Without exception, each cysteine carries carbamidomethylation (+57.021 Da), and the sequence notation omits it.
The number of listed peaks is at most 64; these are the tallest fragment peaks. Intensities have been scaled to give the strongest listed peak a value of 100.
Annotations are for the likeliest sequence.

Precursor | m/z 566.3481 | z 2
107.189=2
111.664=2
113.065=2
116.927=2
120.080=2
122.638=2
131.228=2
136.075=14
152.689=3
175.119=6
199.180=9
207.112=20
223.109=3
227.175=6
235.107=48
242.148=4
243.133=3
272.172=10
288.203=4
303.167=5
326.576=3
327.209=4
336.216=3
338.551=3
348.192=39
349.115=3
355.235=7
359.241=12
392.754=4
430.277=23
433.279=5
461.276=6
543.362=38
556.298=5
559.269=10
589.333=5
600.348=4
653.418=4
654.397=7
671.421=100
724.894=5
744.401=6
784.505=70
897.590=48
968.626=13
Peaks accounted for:
175.12  y1
288.20  y2
359.24  y3
430.28  y4
543.36  y5
671.42  y6
336.22  y6++
784.51  y7
392.75  y7++
897.59  y8
968.63  y9
235.11  b2
348.19  b3
461.28  b4
589.33  b5
654.40  y6-NH3
207.11  a2
433.28  a4
199.18  int LI-CO
227.18  int LI
242.15  int IQ
355.24  int LIQ
136.08  imm. Y
Top hit: YALIQLAALR, probability 99%
Elemental formula: C53H90N14O13
Calculated monoisotopic mass: 1130.6812 Da
Error: +0.4 ppm
Bond coverage: 9 of 9
Protein's organism: Ferrimicrobium acidiphilum

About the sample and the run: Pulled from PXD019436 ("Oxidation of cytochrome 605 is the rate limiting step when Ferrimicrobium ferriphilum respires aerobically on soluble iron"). Material from Ferrimicrobium acidiphilum DSM 19497 was analysed. The enzyme used for digestion was trypsin. How were the spectra acquired? On Orbitrap Fusion, using HCD.